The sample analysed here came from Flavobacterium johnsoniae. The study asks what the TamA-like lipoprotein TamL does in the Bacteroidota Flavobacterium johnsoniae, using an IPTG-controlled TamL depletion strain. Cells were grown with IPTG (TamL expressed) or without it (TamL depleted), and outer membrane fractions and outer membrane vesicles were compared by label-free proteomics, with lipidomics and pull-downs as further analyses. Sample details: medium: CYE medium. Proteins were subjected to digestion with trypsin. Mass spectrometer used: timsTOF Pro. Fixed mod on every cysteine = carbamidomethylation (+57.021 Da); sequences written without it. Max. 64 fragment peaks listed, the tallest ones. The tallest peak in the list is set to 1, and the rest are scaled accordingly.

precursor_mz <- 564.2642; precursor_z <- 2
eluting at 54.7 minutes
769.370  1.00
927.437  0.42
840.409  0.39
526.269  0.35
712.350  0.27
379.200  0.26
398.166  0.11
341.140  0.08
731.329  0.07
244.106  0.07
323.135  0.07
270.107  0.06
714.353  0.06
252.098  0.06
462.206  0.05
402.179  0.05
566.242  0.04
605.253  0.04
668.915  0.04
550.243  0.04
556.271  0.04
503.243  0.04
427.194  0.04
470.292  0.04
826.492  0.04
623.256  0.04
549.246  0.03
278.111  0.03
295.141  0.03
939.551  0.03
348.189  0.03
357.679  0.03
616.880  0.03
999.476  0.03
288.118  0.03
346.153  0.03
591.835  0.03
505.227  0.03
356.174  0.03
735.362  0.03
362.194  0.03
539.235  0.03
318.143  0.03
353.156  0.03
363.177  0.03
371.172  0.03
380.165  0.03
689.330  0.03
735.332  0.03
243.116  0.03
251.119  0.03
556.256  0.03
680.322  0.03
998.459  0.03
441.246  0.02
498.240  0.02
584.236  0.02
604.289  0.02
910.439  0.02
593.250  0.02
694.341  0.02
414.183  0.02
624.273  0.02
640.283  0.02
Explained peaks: 379.200 y3 +MTK, 526.269 y4 +F, 712.350 y5 +W, 769.370 y6 +G, 840.409 y7 +A, 927.437 y8 +S, 288.118 b3 +EAS, 694.341 y5-H2O, 270.107 b3-H2O, 341.140 b4-H2O, 398.166 b5-H2O, 244.106 int. GW, 380.165 int. FMT, 402.179 int. SAGW, 566.242 int. WFMT
Putative IDs:
#1 EASAGWFMTK, probability 0.99
Matched intensity: 66% | Bonds covered: 6 of 9 | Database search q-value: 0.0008 | Protein's organism: Flavobacterium johnsoniae